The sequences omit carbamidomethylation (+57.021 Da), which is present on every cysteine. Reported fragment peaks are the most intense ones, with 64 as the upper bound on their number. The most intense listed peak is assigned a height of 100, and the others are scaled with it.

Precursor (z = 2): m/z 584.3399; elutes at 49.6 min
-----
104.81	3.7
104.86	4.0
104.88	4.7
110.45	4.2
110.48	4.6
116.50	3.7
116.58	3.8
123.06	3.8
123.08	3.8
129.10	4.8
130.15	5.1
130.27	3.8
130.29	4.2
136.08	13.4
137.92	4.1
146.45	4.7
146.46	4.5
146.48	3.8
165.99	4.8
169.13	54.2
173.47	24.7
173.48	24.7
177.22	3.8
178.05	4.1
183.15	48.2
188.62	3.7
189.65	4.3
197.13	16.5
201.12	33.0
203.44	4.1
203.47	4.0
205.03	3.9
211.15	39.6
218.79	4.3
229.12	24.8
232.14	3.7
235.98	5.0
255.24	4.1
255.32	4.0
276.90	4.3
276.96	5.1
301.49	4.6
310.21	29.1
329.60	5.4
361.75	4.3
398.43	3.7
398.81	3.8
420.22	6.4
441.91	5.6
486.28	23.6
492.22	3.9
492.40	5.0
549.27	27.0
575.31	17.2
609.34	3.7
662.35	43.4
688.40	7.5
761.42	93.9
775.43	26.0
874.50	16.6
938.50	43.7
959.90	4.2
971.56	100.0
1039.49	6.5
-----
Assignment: PVPIVIESTGR [0.99]
Modified residues: none; Calculated mass: 1166.6659 Da; Error: -0.6 ppm; Bond coverage: 7 of 10; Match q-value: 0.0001; Organism: Nitratidesulfovibrio vulgaris; Neutral mass: 1166.665 Da; Order not fixed by the main ion series: P1-V2, S8-T9, G10-R11
Annotated peaks:
-----
104.81	3.7 = n/a
104.86	4.0 = n/a
104.88	4.7 = n/a
110.45	4.2 = n/a
110.48	4.6 = n/a
116.50	3.7 = n/a
116.58	3.8 = n/a
123.06	3.8 = n/a
123.08	3.8 = n/a
129.10	4.8 = n/a
130.15	5.1 = n/a
130.27	3.8 = n/a
130.29	4.2 = n/a
136.08	13.4 = n/a
137.92	4.1 = n/a
146.45	4.7 = n/a
146.46	4.5 = n/a
146.48	3.8 = n/a
165.99	4.8 = n/a
169.13	54.2 = a2
173.47	24.7 = n/a
173.48	24.7 = n/a
177.22	3.8 = n/a
178.05	4.1 = n/a
183.15	48.2 = int(PI-CO)
188.62	3.7 = n/a
189.65	4.3 = n/a
197.13	16.5 = b2
201.12	33.0 = n/a
203.44	4.1 = n/a
203.47	4.0 = n/a
205.03	3.9 = n/a
211.15	39.6 = int(PI)
218.79	4.3 = n/a
229.12	24.8 = n/a
232.14	3.7 = y2
235.98	5.0 = n/a
255.24	4.1 = n/a
255.32	4.0 = n/a
276.90	4.3 = n/a
276.96	5.1 = n/a
301.49	4.6 = n/a
310.21	29.1 = int(VPI)
329.60	5.4 = n/a
361.75	4.3 = n/a
398.43	3.7 = n/a
398.81	3.8 = n/a
420.22	6.4 = y4
441.91	5.6 = n/a
486.28	23.6 = y9++
492.22	3.9 = n/a
492.40	5.0 = n/a
549.27	27.0 = y5
575.31	17.2 = n/a
609.34	3.7 = n/a
662.35	43.4 = y6
688.40	7.5 = n/a
761.42	93.9 = y7
775.43	26.0 = n/a
874.50	16.6 = y8
938.50	43.7 = n/a
959.90	4.2 = n/a
971.56	100.0 = y9
1039.49	6.5 = n/a
-----
Further peaks fit a co-eluting peptide: VEYSLTELGR/2 at m/z 583.81, with b2 229.12, y5 575.31, y6 688.40, y7 775.43, y8 938.50

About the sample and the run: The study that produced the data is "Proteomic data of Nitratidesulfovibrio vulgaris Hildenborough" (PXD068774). The sample comes from Nitratidesulfovibrio vulgaris str. Hildenborough. Cell pellets freeze-thaw lysed, deoxycholate, DTT/IAA, in-solution trypsin digestion, BSA spike, C18 ziptip desalting; nanoLC C18 120-min gradient, Orbitrap Fusion positive mode, CID MS2 in ion trap, label-free. Sample details: strain: Hildenborough DSM 644; material: whole cell pellet; treatment: no sulfamethoxazole; dose: 0 µM; medium: hydrogen, acetate, sulfate; time: day 31, late stationary phase; extract: tryptic digest of crude extract. Digested with trypsin. How were the spectra acquired? On Orbitrap Fusion, using HCD.